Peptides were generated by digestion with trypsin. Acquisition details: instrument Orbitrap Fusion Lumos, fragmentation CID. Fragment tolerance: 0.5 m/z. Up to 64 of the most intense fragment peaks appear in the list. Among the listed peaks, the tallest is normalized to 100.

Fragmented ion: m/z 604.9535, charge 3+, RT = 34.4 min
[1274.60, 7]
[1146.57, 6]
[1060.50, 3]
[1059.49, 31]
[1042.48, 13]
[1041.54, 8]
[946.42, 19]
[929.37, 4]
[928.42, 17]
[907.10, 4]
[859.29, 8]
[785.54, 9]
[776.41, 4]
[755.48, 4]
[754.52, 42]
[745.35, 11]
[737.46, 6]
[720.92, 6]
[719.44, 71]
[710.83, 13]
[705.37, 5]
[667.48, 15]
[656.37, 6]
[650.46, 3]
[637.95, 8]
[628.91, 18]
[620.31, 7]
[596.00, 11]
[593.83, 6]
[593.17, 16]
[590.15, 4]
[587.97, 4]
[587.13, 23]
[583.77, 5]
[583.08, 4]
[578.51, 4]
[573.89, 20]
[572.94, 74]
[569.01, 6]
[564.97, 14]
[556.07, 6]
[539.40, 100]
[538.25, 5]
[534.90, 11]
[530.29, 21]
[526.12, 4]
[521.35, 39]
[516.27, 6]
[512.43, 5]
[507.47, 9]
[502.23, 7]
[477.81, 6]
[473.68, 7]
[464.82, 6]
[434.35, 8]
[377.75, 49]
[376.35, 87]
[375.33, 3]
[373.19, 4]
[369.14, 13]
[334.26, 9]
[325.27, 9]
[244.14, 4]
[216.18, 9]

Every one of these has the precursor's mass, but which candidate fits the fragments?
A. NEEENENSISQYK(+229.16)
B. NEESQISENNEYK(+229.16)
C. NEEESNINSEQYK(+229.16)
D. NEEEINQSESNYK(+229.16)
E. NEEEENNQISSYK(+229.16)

A, i.e. NEEENENSISQYK(+229.16).

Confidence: near certain, 99%
Labelled peaks: a2 at 216.18, b2 at 244.14, y3(2+) at 334.26, b3 at 373.19, y1 at 376.35, y4(2+) at 377.75, y5(2+) at 434.35, b8-H2O(2+) at 464.82, b8(2+) at 473.68, y6(2+) at 477.81, b4 at 502.23, b9-H2O(2+) or y2-H2O at 521.35, b9(2+) at 530.29, y7(2+) at 534.90, y2 at 539.40, b10-H2O(2+) at 564.97, b11-H2O(2+) at 628.91, b11(2+) at 637.95, y3-NH3 at 650.46, y9(2+) at 656.37, y3 at 667.48, b12(2+) at 719.44, y10(2+) at 720.92, y4-NH3 at 737.46, b6 at 745.35, y4 at 754.52, y4 M+1 at 755.48, y11-H2O(2+) at 776.41, y11(2+) at 785.54, b7 at 859.29, b8-H2O at 928.42, b8 at 946.42, b9-H2O at 1041.54, b9-NH3 at 1042.48, b9 at 1059.49, b9 M+1 at 1060.50, b10 at 1146.57, b11 at 1274.60